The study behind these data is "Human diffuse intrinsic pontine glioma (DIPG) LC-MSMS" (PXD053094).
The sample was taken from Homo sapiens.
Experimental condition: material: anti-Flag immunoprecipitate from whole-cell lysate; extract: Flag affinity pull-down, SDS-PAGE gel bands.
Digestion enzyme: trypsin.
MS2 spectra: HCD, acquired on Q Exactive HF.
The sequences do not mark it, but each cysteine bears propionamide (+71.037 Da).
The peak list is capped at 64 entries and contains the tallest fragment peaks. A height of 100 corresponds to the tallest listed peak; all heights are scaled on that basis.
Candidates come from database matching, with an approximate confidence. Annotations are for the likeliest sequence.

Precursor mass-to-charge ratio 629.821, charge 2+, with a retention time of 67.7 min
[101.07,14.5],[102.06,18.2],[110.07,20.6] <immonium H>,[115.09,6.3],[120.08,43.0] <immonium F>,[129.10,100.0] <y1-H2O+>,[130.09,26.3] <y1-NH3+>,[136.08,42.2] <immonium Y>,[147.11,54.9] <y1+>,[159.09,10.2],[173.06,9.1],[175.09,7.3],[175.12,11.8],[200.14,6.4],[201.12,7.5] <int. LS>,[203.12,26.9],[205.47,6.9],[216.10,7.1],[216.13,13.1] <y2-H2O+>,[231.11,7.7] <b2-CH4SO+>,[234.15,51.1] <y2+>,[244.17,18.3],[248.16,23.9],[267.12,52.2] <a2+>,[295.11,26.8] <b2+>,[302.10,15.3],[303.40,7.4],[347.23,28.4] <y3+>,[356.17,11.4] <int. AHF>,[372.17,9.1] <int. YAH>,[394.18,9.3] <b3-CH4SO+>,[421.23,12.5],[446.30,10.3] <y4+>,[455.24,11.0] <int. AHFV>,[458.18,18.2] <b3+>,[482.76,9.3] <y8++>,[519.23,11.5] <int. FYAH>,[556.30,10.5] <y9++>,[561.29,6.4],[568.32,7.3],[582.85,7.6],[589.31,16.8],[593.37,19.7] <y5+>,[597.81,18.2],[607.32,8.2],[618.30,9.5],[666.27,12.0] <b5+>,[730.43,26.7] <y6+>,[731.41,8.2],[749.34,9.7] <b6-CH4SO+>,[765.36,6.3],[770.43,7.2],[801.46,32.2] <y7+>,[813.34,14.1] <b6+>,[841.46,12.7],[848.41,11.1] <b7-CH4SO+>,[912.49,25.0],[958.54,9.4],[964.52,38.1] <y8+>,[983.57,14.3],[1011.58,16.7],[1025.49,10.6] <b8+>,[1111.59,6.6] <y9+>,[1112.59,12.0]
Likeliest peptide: M[+15.9949]FYAHFVLSK [0.99]
PTMs: oxidation on M1
Calculated mass: 1257.6216 Da
Matched intensity: 66%
Bond coverage: 9 of 9
Source protein: Double-strand-break repair protein rad21 homolog (RAD21, O60216)
Position in protein: 1-10
Measured neutral mass: 1257.627 Da
Order taken from the database: none